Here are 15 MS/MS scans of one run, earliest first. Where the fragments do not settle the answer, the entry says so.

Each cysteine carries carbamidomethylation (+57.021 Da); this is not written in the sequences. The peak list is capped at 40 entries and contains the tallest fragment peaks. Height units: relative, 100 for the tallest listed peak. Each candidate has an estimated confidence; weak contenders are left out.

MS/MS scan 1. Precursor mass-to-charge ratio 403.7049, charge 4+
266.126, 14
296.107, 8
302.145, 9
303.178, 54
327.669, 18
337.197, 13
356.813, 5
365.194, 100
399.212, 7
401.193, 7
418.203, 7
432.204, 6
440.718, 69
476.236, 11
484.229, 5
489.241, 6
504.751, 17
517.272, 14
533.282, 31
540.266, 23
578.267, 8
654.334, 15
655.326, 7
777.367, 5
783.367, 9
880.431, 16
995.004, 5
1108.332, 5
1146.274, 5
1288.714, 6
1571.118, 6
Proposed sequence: HAGVPAAGAPEHVDQR
Estimated confidence: 99%
Assignments:
- 266.126: b3
- 303.178: y2
- 327.669: y5²⁺
- 337.197: a4
- 365.194: b4
- 418.203: y3
- 432.204: y7-NH3²⁺
- 440.718: y7²⁺
- 476.236: y8²⁺
- 504.751: y9²⁺
- 517.272: y4
- 533.282: b6
- 540.266: y10²⁺
- 654.334: y5
- 655.326: b14²⁺
- 783.367: y6
- 880.431: y7

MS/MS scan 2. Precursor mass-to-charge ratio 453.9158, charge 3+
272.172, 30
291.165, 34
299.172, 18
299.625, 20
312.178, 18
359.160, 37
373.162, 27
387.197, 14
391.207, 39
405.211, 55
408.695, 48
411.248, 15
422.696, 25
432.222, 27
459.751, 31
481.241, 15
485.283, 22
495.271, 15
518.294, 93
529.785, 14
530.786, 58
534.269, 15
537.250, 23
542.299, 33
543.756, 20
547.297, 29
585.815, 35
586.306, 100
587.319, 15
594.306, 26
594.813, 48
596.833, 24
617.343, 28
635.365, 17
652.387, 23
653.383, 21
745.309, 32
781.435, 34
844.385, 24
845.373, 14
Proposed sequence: GLQAAHEAGLVHR with an M+1 precursor
Estimated confidence: 99%
Assignments:
- 299.172: b3
- 312.178: y2
- 411.248: y3
- 459.751: y8²⁺
- 495.271: y9²⁺
- 530.786: y10²⁺
- 585.815: y11-H2O²⁺
- 586.306: y11-NH3²⁺
- 594.813: y11²⁺
- 635.365: y6-NH3
- 652.387: y6
- 781.435: y7

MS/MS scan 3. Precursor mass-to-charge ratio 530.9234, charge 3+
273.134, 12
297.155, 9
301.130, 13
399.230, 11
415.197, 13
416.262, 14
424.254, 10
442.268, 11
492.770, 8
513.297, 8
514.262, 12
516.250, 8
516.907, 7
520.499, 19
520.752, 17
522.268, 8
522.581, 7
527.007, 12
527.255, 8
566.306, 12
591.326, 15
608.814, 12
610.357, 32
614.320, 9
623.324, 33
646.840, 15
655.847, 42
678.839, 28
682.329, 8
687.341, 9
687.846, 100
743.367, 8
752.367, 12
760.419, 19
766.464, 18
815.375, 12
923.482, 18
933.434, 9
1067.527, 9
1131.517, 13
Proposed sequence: SEENFM(+15.99)RAPAPTPK
Estimated confidence: 99%
Assignments:
- 424.254: y4-H2O
- 442.268: y4
- 492.770: y9²⁺
- 566.306: y10²⁺
- 591.326: y11-CH4SO²⁺
- 610.357: y6
- 614.320: y11-H2O²⁺
- 623.324: y11²⁺
- 655.847: y12-CH4SO²⁺
- 678.839: y12-H2O²⁺
- 687.846: y12²⁺
- 743.367: y13-H2O²⁺
- 752.367: y13²⁺

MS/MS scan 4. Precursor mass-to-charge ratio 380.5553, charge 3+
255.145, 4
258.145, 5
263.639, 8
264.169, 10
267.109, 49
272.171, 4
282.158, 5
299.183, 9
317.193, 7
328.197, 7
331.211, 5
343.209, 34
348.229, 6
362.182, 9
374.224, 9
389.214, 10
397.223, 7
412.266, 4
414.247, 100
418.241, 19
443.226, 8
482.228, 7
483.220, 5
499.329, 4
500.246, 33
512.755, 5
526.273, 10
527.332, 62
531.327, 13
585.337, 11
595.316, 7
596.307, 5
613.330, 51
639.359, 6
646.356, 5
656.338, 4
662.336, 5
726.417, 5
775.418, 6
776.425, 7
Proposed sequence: KAQDGILAARP
Estimated confidence: 99%
Assignments:
- 255.145: y2-NH3
- 264.169: y5²⁺
- 272.171: y2
- 299.183: internal AAR
- 328.197: b3
- 343.209: y3
- 397.223: y4-NH3
- 412.266: internal LAAR
- 414.247: y4
- 443.226: b4
- 483.220: b5-NH3
- 500.246: b5
- 527.332: y5
- 585.337: a6
- 595.316: b6-H2O
- 596.307: b6-NH3
- 613.330: b6
- 726.417: b7

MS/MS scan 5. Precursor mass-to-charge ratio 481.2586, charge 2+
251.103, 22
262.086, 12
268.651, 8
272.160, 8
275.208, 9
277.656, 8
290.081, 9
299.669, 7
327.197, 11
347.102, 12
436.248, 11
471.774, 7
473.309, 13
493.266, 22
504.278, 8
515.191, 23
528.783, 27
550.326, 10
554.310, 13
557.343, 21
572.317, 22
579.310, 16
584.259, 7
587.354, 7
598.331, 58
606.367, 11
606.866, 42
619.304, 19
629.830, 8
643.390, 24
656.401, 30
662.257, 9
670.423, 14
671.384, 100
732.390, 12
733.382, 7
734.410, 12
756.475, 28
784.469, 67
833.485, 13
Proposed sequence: no peptide assigned

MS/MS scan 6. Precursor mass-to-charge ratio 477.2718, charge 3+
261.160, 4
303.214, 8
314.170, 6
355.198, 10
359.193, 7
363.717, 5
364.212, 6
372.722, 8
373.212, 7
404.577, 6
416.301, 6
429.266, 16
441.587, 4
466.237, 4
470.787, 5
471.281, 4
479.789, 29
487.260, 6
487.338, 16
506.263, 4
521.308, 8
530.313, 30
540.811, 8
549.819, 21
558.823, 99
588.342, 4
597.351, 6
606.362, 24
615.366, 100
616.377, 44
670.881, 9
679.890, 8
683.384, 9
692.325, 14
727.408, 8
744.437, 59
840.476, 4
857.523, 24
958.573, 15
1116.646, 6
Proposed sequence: AELGTTLQEALKR
Estimated confidence: 99%
Assignments:
- 303.214: y2
- 314.170: b3
- 363.717: y6-H2O²⁺
- 364.212: y6-NH3²⁺
- 372.722: y6²⁺
- 373.212: internal LGTT
- 416.301: y3
- 429.266: y7²⁺
- 470.787: y8-H2O²⁺
- 471.281: y8-NH3²⁺
- 479.789: y8²⁺
- 487.338: y4
- 521.308: y9-H2O²⁺
- 530.313: y9²⁺
- 549.819: y10-H2O²⁺
- 558.823: y10²⁺
- 606.362: y11-H2O²⁺
- 615.366: y11²⁺
- 616.377: y5
- 670.881: y12-H2O²⁺
- 679.890: y12²⁺
- 727.408: y6-NH3
- 744.437: y6
- 857.523: y7
- 958.573: y8
- 1116.646: y10

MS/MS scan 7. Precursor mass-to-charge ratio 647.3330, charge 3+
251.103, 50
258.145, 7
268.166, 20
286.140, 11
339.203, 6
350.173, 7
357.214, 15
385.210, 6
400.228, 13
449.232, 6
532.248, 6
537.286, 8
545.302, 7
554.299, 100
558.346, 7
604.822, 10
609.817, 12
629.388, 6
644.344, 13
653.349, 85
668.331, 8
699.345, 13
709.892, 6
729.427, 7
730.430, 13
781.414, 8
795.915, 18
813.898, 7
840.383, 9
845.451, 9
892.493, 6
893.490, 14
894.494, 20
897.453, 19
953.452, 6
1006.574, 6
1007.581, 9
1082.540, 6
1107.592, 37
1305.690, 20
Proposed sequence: SYVN(+0.98)GIPTPLGGTHEAGLR
Estimated confidence: 90%
Assignments:
- 251.103: b2
- 268.166: internal GIP
- 286.140: internal N(+0.98)GI
- 350.173: b3
- 385.210: internal VN(+0.98)GI
- 449.232: y9²⁺
- 545.302: y5
- 554.299: y11²⁺
- 604.822: y12²⁺
- 644.344: y13-H2O²⁺
- 653.349: y13²⁺
- 709.892: y14²⁺
- 795.915: y16²⁺
- 845.451: y17²⁺
- 897.453: y9
- 1107.592: y11
- 1305.690: y13

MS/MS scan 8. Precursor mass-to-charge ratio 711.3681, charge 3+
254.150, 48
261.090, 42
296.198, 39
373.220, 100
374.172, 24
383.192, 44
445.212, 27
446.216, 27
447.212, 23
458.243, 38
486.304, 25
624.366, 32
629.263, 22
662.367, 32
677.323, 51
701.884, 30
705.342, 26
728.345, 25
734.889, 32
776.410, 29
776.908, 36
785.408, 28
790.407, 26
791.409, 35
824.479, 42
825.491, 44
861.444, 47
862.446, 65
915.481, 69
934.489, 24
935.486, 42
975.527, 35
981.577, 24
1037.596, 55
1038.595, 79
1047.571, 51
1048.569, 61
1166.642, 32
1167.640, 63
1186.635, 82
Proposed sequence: VTLTAADKLSADPNATMNVSL
Estimated confidence: 60%
Assignments:
- 296.198: b3-H2O
- 734.889: b15²⁺
- 776.410: b16-H2O²⁺
- 776.908: b16-NH3²⁺
- 785.408: b16²⁺
- 1186.635: b12

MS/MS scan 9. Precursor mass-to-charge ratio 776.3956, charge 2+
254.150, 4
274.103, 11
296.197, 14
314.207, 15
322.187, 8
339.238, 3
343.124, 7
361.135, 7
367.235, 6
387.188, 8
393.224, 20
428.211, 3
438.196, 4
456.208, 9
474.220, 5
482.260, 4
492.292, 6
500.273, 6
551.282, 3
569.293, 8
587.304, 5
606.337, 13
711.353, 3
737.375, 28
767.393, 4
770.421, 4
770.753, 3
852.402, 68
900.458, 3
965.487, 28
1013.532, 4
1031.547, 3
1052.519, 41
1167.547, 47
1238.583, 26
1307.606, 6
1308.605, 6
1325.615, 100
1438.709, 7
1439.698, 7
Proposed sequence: ILSADSIDMNVAFR
Estimated confidence: 99%
Assignments:
- 274.103: internal SAD
- 296.197: b3-H2O
- 314.207: b3
- 322.187: y2
- 361.135: internal SADS
- 367.235: b4-H2O
- 387.188: internal LSAD
- 393.224: y3
- 482.260: b5-H2O
- 492.292: y4
- 500.273: b5
- 569.293: b6-H2O
- 587.304: b6
- 606.337: y5
- 737.375: y6
- 767.393: precursor-H2O²⁺
- 852.402: y7
- 965.487: y8
- 1052.519: y9
- 1167.547: y10
- 1238.583: y11
- 1307.606: y12-H2O
- 1308.605: y12-H2O+i
- 1325.615: y12
- 1438.709: y13

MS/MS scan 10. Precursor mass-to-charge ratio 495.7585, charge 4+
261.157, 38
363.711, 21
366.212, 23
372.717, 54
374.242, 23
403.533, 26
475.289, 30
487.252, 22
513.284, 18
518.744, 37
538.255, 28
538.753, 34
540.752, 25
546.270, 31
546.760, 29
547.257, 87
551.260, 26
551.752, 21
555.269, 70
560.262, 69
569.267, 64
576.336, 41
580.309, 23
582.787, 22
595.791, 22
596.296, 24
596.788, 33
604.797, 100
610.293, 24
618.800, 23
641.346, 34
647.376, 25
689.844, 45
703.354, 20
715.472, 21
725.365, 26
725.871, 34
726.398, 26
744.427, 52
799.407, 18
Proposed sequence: QAAIFAGLPETVPATTLNK, carrying a calcium ion in place of two protons (+37.947 Da) at an undetermined site
Estimated confidence: 90%
Assignments:
- 261.157: y2
- 363.711: y7-H2O²⁺
- 366.212: b4-H2O
- 372.717: y7²⁺
- 374.242: y3
- 475.289: y4
- 513.284: b5-H2O
- 576.336: y5
- 595.791: y11-H2O²⁺
- 596.296: y11-H2O²⁺+i
- 604.797: y11²⁺
- 641.346: b7-H2O
- 647.376: y6
- 689.844: y13²⁺
- 725.365: y14²⁺
- 725.871: y14²⁺+i
- 744.427: y7

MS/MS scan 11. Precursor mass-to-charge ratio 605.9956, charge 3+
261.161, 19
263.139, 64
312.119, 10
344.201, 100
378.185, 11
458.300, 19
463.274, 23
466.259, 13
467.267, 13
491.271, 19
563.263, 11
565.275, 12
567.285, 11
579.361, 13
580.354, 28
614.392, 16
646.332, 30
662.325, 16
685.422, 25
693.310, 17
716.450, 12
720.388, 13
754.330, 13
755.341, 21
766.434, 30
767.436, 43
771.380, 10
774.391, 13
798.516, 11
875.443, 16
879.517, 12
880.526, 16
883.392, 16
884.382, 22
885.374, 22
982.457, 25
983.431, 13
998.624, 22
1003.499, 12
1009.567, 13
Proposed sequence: NLGLTVLTGATQGEWVR with an M+1 precursor
Estimated confidence: 80%
Assignments:
- 580.354: b6-H2O
- 646.332: y5
- 774.391: y6
- 875.443: y7
- 1003.499: y9

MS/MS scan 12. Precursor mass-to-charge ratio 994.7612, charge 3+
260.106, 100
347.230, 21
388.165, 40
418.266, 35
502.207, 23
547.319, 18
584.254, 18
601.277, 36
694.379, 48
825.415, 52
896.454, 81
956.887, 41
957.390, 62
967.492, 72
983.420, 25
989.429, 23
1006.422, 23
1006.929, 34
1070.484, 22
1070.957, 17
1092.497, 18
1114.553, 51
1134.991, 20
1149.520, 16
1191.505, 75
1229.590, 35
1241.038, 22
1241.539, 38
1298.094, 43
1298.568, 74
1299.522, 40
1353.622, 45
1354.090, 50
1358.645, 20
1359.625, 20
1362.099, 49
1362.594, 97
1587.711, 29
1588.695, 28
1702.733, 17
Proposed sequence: unassigned

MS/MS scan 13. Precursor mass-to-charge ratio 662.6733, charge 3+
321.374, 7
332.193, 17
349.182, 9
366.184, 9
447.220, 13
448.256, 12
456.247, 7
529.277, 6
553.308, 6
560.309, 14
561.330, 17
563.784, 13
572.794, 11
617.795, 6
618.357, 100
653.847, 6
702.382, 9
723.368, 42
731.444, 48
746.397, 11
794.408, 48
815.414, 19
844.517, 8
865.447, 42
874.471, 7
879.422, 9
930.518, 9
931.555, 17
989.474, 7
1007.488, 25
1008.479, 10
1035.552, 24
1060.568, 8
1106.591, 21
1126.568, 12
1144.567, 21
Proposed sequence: AFFESPTVAGLAAYLDGQK with an M+1 precursor
Estimated confidence: 99%
Assignments:
- 332.193: y3
- 366.184: b3
- 447.220: y4
- 560.309: y5
- 653.847: y13²⁺
- 702.382: y14²⁺
- 723.368: y6
- 794.408: y7
- 865.447: y8
- 879.422: b8
- 989.474: b10-H2O
- 1007.488: b10
- 1035.552: y10
- 1106.591: y11

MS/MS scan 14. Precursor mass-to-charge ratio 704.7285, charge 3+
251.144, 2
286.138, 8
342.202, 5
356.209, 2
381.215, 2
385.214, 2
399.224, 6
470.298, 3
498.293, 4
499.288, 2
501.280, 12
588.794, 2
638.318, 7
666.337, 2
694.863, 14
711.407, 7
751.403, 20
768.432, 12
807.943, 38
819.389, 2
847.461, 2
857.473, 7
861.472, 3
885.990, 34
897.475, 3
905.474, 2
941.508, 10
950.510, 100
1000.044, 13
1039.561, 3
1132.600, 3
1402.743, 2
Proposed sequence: LVEGVILLVDAAEGPLPQTR, carrying a sodium ion in place of a proton (+21.982 Da) at an undetermined site
Estimated confidence: 90%
Assignments:
- 251.144: y4²⁺
- 286.138: internal VEG
- 342.202: b3
- 356.209: y6²⁺
- 381.215: b4-H2O
- 399.224: b4
- 470.298: a5
- 498.293: b5
- 501.280: y4
- 588.794: y11²⁺
- 638.318: y12²⁺
- 694.863: y13²⁺
- 711.407: y6
- 751.403: y14²⁺
- 768.432: y7
- 807.943: y15²⁺
- 857.473: y16²⁺
- 885.990: y17²⁺
- 897.475: y8
- 941.508: y18-H2O²⁺
- 950.510: y18²⁺
- 1000.044: y19²⁺
- 1039.561: y10

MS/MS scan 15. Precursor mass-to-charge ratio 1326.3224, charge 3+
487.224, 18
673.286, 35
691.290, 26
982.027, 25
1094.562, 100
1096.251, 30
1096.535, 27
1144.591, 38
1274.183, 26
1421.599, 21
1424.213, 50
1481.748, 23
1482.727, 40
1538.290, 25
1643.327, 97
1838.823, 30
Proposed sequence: TMTDELPILDGQDFLVPEPMALGDEEPPARPVPVMR with an M+1 precursor
Estimated confidence: 60%
Assignments:
- 673.286: b6-H2O
- 691.290: b6
- 1094.562: y20²⁺
- 1274.183: y23²⁺
- 1424.213: y26²⁺
- 1481.748: y27²⁺
- 1538.290: y28²⁺
- 1643.327: y30²⁺

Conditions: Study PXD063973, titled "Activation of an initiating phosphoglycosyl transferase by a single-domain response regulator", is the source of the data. Material from Myxococcus xanthus DK 1622 was analysed. Recorded for this sample: strain: DK1622 background; material: cells. The digest was prepared with trypsin. Mass spectrometer Orbitrap Exploris 480, fragmentation HCD.